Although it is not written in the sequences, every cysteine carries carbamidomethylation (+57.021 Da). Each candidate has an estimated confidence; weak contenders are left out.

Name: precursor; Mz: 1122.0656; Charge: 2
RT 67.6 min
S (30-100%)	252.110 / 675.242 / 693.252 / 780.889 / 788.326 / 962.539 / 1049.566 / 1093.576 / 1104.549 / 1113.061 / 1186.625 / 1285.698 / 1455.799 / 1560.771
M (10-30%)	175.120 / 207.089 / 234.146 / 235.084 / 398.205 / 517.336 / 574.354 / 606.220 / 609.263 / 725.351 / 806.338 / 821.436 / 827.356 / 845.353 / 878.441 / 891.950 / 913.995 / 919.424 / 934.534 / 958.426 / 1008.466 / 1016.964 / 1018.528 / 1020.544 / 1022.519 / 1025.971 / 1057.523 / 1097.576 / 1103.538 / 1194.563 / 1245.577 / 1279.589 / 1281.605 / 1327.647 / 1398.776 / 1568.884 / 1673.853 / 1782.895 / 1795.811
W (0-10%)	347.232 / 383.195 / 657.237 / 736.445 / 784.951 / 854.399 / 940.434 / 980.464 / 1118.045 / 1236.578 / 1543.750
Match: EASEEELGLVHSPEYVSLVR (99%)
Modifications: none
Elemental formula: C98H155N25O35
Calculated monoisotopic mass: 2242.1117 Da
Mass error: +2.2 ppm
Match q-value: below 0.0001
From protein: Polyamine deacetylase HDAC10 (HDAC10, Q969S8)
Protein's organism: Homo sapiens
Annotated peaks: 1186.625 -> y10 | 1113.061 -> p-H2O^2 | 675.242 -> b6 | 1049.566 -> y9 | 1285.698 -> y11 | 788.326 -> b7 | 962.539 -> y8 | 1455.799 -> y13 | 1057.523 -> b10 | 1281.605 -> b12 | 1194.563 -> b11 | 958.426 -> b9 | 175.120 -> y1 | 845.353 -> b8 | 913.995 -> y16^2 | 1398.776 -> y12 | 1568.884 -> y14 | 827.356 -> b8-H2O | 657.237 -> b6-H2O | 784.951 -> y14^2 | 736.445 -> y6 | 940.434 -> b9-H2O

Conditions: The material is from Homo sapiens. Sample details: strain: HEK293T; material: cells; genotype: overexpression of Flag-tagged human RIPK1; treatment: anti-Flag pull-down of Flag-RIPK1; extract: anti-Flag immunoprecipitate, in-gel tryptic digest. Digested with trypsin. Which instrument and fragmentation? Orbitrap Fusion and HCD.